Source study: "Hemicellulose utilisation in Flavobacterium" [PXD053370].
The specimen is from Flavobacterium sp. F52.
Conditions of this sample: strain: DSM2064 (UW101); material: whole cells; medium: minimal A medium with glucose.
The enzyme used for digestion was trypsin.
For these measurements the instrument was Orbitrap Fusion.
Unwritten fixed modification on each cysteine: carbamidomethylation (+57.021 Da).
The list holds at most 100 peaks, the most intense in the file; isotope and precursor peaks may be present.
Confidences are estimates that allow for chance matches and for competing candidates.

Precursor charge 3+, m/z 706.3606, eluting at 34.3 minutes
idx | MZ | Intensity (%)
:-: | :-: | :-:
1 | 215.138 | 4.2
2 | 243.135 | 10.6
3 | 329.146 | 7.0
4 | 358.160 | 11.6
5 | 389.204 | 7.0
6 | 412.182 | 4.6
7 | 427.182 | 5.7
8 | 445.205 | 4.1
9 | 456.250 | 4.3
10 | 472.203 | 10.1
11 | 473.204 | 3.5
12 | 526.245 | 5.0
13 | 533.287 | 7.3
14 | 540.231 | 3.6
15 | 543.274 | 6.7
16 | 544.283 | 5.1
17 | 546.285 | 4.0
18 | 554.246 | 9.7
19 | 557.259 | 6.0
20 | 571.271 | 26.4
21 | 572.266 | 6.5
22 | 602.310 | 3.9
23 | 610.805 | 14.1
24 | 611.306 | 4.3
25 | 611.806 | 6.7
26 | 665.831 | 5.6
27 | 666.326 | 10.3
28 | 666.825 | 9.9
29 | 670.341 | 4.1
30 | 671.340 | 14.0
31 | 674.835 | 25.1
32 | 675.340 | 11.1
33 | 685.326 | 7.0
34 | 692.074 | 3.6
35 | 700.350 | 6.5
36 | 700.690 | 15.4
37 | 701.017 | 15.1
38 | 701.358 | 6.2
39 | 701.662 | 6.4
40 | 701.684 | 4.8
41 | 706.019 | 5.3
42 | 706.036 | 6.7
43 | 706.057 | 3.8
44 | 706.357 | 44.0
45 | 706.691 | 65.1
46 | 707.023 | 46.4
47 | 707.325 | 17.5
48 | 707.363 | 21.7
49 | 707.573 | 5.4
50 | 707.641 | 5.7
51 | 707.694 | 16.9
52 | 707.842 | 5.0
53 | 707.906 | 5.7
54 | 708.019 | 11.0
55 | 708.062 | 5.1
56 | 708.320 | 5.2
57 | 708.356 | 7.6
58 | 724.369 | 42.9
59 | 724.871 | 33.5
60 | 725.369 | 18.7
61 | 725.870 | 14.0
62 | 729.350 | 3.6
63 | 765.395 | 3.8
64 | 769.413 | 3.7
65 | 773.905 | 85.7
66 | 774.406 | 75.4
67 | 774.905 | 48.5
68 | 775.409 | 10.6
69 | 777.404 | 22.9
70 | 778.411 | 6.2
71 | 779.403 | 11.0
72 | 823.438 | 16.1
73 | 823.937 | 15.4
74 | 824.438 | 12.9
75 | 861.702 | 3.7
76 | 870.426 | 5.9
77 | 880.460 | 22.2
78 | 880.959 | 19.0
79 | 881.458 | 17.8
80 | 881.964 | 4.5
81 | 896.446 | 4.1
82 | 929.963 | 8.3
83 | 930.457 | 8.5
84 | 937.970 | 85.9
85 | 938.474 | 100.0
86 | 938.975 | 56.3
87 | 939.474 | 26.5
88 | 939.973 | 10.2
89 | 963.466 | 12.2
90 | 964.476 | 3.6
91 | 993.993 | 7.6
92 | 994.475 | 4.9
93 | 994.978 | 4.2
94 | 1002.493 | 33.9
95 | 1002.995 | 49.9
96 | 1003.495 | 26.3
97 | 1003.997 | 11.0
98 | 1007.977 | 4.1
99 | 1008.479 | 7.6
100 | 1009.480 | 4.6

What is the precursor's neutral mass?
2116.060 Da; that is (m/z − 1.00728) times 3.

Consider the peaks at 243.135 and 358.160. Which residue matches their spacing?
Gap: 115.025 | Match: aspartate (D) | Residue mass: 115.027

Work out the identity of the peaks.
215.138: a2, 243.135: b2, 329.146: int(DNV), 358.160: b3, 389.204: y6^2+, 472.203: b4, 473.204: b4 M+1, 533.287: y4, 543.274: a5, 546.285: y9^2+, 554.246: b5-NH3, 571.271: b5, 610.805: y10^2+, 611.306: y10^2+ M+1, 665.831: y11-H2O^2+, 666.326: y11-NH3^2+, 666.825: y11-NH3^2+ M+1, 670.341: b6, 674.835: y11^2+, 675.340: y11^2+ M+1, 700.350: precursor-H2O^3+, 700.690: precursor-NH3^3+, 706.357: precursor^3+, 706.691: precursor^3+ M+1, 707.023: precursor^3+ M+2, 707.363: precursor^3+ M+3, 724.369: y12^2+, 724.871: y12^2+ M+1, 725.369: y12^2+ M+2, 725.870: y12^2+ M+3, 765.395: y13-NH3^2+, 769.413: b7, 773.905: y13^2+, 774.406: y13^2+ M+1, 774.905: y13^2+ M+2, 775.409: y13^2+ M+3, 777.404: y6, 778.411: y6 M+1, 823.438: y14^2+, 823.937: y14^2+ M+1, 824.438: y14^2+ M+2, 880.460: y15^2+, 880.959: y15^2+ M+1, 881.458: y15^2+ M+2, 881.964: y15^2+ M+3, 937.970: y16^2+, 938.474: y16^2+ M+1, 938.975: y16^2+ M+2, 939.474: y16^2+ M+3, 963.466: y8, 964.476: y8 M+1, 1002.493: y17^2+, 1002.995: y17^2+ M+1, 1003.495: y17^2+ M+2, 1003.997: y17^2+ M+3

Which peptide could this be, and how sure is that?
LEDNVVVQEKGEPFNLMR
Match probability: 99%

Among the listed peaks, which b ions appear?
b2, b3, b4, b5, b6 and b7.

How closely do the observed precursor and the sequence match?
The calculated m/z comes out at 706.3614, for an error of -1.1 ppm.

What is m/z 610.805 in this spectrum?
The ion y10^2+ gives the peak at m/z 610.805; it corresponds to the last 10 residues (EKGEPFNLMR), charge 2+.

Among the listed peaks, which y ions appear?
y4, y6, y8, y9, y10, y11, y12, y13, y14, y15, y16 and y17.